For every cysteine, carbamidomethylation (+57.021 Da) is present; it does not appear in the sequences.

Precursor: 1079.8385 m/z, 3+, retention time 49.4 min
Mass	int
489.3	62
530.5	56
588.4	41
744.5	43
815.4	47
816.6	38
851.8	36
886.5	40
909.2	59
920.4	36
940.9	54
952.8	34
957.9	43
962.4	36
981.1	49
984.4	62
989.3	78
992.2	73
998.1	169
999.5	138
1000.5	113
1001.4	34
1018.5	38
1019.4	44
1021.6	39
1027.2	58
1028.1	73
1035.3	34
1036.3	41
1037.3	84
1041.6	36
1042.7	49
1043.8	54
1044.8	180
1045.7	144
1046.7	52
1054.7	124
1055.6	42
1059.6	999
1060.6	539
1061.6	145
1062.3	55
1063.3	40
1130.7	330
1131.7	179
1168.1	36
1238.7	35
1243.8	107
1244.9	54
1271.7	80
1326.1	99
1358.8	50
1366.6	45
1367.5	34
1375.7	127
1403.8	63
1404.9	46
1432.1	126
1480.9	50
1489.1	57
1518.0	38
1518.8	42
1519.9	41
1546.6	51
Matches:
1. YDAANHDVISNASCTTNCLAPFAK(+27.99)VLNDK	high
Modified residues: formylation on K24
Molecular formula: C137H213N39O48S2
Theoretical neutral mass: 3236.4867 Da
Mass error: +2.2 ppm
Observed mass: 3236.494 Da
Order not shown by the fragments: Y1-V8, S10-A12, N27-K29
Labelled peaks:
489.3: y4
588.4: y5
744.5: y6
815.4: y7
886.5: b8
962.4: y8
998.1: b18++
999.5: b9
1041.6: y9-H2O
1054.7: b19++
1059.6: y9
1060.6: y9 isotope
1130.7: y10
1131.7: y10 isotope
1243.8: y11
1244.9: y11 isotope
1271.7: b12
1326.1: b24++
1358.8: b13
1403.8: y12
1404.9: y12 isotope
1432.1: b26++
1518.0: y13
1518.8: b14
1519.9: b14 isotope

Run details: The sample was obtained from Bacillus subtilis subsp. subtilis str. 168. The sample: strain: 168 trp+; material: cells (intracellular proteins); extract: Lys-C digest; method: LTQ Orbitrap Elite, CID. Method used for fragmentation: CID. Fragment masses are of low resolution, good to about 0.5 m/z.